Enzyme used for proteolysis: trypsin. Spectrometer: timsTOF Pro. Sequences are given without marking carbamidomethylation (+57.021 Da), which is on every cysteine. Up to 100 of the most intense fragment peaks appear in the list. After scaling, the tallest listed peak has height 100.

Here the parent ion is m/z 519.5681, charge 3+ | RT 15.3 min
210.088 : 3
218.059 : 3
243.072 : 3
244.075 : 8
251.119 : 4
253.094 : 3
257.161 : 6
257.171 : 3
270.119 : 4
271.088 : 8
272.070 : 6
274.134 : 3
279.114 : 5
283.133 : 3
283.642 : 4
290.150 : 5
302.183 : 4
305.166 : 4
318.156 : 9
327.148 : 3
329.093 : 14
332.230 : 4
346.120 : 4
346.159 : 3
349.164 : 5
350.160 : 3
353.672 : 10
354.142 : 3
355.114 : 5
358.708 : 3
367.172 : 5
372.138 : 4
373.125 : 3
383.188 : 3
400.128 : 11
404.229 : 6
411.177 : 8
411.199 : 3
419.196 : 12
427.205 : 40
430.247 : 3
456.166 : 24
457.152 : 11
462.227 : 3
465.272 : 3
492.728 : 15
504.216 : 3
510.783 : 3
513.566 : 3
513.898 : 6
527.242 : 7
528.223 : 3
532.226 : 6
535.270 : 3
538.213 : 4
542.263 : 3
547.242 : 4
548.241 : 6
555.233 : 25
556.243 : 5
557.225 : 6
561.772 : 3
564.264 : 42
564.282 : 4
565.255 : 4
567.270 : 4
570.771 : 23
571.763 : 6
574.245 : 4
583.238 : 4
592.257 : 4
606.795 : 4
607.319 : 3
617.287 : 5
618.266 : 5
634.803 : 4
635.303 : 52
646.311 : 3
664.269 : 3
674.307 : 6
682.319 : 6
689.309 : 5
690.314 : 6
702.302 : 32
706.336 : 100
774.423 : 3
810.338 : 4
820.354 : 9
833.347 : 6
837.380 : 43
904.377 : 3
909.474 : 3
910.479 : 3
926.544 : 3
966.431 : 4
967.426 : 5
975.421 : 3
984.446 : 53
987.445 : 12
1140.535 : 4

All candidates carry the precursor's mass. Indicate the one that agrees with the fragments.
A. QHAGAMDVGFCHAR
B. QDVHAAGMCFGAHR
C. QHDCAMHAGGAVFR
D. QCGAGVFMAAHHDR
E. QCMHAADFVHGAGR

Choice D (QCGAGVFMAAHHDR). A count of matched b and y ions gives 1 for A, 0 for B, 2 for C, 16 for D and 1 for E.

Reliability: 99%
Ions assigned: y2 +DR 290.150, y3 +H 427.205, y4 +H 564.264, y5 +A 635.303, y5++ 318.156, y6 +A 706.336, y6++ 353.672, y7 +M 837.380, y7++ 419.196, y8 +F 984.446, y8++ 492.728, y9++ +V 542.263, y10 +G 1140.535, y10++ 570.771, y12++ +GA 634.803, b3 +QCG 346.120, y4-NH3 547.242, y5-H2O 617.287, y5-NH3 618.266, y6-NH3 689.309, y7-NH3 820.354, y8-H2O 966.431, y8-NH3 967.426, y10-H2O++ 561.772, b2-H2O 271.088, b2-NH3 272.070, b3-NH3 329.093, b4-NH3 400.128, b5-H2O 456.166, b5-NH3 457.152, b6-H2O 555.233, b7-H2O 702.302, b8-H2O 833.347, b9-H2O 904.377, b10-H2O 975.421, b11-NH3++ 557.225, precursor-H2O+++ 513.566, precursor-NH3+++ 513.898, int CG 218.059, int HD 253.094, int FM 279.114